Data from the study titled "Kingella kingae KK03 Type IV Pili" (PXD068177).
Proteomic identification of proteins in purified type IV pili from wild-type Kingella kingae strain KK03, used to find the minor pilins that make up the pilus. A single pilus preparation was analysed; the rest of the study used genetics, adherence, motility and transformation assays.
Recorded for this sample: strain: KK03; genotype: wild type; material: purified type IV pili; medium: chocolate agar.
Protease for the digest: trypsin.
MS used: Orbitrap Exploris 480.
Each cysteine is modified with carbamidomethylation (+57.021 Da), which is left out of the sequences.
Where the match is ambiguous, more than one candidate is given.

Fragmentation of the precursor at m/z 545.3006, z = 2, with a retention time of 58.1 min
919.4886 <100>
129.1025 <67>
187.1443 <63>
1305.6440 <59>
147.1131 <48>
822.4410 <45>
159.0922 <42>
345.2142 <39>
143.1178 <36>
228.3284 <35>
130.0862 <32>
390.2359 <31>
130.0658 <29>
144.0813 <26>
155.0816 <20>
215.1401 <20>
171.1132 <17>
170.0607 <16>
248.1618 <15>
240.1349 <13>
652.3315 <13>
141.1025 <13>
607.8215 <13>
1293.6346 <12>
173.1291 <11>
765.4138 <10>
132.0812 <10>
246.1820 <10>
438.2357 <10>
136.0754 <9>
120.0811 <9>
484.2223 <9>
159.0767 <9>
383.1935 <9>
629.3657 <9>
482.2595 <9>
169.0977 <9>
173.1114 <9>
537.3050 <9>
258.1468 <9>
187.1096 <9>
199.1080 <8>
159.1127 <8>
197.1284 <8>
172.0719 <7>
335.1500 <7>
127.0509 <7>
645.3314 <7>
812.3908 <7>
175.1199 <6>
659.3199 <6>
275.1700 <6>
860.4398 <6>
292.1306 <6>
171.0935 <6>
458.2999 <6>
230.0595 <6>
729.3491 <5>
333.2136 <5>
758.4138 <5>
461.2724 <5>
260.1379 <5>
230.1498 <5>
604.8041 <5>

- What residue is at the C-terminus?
  K, lysine.

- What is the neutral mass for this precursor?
  (m/z − 1.00728) × 2 = 1088.587 Da.

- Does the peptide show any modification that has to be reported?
  None.

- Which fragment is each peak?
  y1+ +K at 147.11, y2+ +Q at 275.17, y3+ +Y at 438.24, y4+ +V at 537.31, y5+ +D at 652.33, y6+ +I at 765.41, y7+ +G at 822.44, y8+ +P at 919.49, b2+ +AV at 171.11, y1-H2O+ at 129.10, y1-NH3+ at 130.09, y2-NH3+ at 258.15, a2+ at 143.12, int. PGID at 383.19, int. PGIDV at 482.26, Imm-Y at 136.08

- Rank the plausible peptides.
  AVPGIDVYQK
Estimated confidence: 99%

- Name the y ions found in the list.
  y1, y2, y3, y4, y5, y6, y7 and y8.

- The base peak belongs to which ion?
  m/z 919.4886 represents y8+, namely the last 8 residues (PGIDVYQK), charge 1+.

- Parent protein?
  Small GTP-binding protein domain (NCTC10529_00273, A0AAX2J0Z0), residues 131 to 140.